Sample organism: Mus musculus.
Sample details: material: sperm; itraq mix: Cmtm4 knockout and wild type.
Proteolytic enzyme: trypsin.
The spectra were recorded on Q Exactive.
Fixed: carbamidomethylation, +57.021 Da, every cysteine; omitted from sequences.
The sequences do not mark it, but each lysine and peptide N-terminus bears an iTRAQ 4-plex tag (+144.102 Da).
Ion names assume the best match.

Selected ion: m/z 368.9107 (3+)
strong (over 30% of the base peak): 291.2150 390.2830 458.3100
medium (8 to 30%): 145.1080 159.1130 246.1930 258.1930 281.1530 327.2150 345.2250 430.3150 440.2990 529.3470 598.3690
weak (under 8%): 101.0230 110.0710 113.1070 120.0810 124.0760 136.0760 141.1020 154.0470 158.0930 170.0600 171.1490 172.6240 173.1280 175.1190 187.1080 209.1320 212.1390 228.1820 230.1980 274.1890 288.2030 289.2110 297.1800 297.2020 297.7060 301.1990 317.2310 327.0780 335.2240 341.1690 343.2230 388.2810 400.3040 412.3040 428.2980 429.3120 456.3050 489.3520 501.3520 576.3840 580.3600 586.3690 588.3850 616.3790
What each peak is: 145.11 (intact tag), 159.11 (int SV-CO), 187.11 (int SV), 230.20 (a1), 258.19 (b1), 274.19 (y1-NH3), 291.22 (y1), 317.23 (a2), 327.22 (b2-H2O), 345.23 (b2), 390.28 (y2), 430.32 (a3), 440.30 (b3-H2O), 458.31 (b3), 489.35 (y3), 501.35 (a4), 529.35 (b4), 576.38 (y4), 588.39 (a5), 598.37 (b5-H2O), 616.38 (b5)
Call: LSLASVVK (confidence 0.99)
Elemental formula: C45[13C]6H93N11[15N]2O13
Mass error: -5.0 ppm
Protein: Fibronectin type III domain-containing protein 8 (Fndc8, Q9D2H8)
Neutral mass: 1103.710 Da
Order taken from the database: none